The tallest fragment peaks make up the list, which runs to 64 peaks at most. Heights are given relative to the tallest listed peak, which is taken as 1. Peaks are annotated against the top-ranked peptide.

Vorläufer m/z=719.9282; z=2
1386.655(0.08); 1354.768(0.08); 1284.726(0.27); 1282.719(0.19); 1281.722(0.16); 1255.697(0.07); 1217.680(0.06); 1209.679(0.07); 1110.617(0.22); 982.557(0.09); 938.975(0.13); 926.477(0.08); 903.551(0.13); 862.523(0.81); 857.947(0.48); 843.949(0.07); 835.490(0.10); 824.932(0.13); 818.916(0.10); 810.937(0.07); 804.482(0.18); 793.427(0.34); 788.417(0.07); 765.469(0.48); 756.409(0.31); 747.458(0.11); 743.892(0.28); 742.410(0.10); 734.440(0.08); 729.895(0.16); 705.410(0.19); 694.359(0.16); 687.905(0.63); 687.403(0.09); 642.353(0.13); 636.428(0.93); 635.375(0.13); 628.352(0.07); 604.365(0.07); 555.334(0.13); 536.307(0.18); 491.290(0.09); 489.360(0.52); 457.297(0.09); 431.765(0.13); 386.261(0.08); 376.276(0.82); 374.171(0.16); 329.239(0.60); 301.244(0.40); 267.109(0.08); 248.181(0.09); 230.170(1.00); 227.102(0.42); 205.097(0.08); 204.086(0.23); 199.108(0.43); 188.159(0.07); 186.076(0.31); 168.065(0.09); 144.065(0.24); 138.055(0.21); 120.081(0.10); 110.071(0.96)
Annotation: 376.28 is y1 +K[TMT6plex]; 536.31 is y2 +C[Carbamidomethyl]; 635.38 is y3 +V; 734.44 is y4 +V; 835.49 is y5 +T; 982.56 is y6 +F; 1110.62 is y8 +GA; 329.24 is b1 +[TMT6plex]-V; 386.26 is b2 +G; 457.30 is b3 +A; 604.37 is b4 +F; 705.41 is b5 +T; 804.48 is b6 +V; 903.55 is b7 +V; 687.40 is b5-H2O; 301.24 is a1; 120.08 is immonium F; 230.17 is tag ion
Proposed peptide: [TMT6plex]-VGAFTVVC[Carbamidomethyl]K[TMT6plex], 0.99
Modified residues: a TMT 6/10/11-plex tag on the N-terminus, carbamidomethylation on C8 and a TMT 6/10/11-plex tag on K9
Precursor mass error: -0.1 ppm
Matched intensity: 29%
Bonds covered: 8 of 8
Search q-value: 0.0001
From protein: Aspartate aminotransferase (GOT2, A0ABI7W0V2)
Residues: 245-253
Observed mass: 1437.842 Da

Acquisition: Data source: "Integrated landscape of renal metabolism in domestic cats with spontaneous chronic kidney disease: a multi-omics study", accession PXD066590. Source organism: Felis catus. Sample details: material: kidney medulla. Digestion of the proteins employed trypsin. Note that the instrument was Orbitrap Fusion Lumos.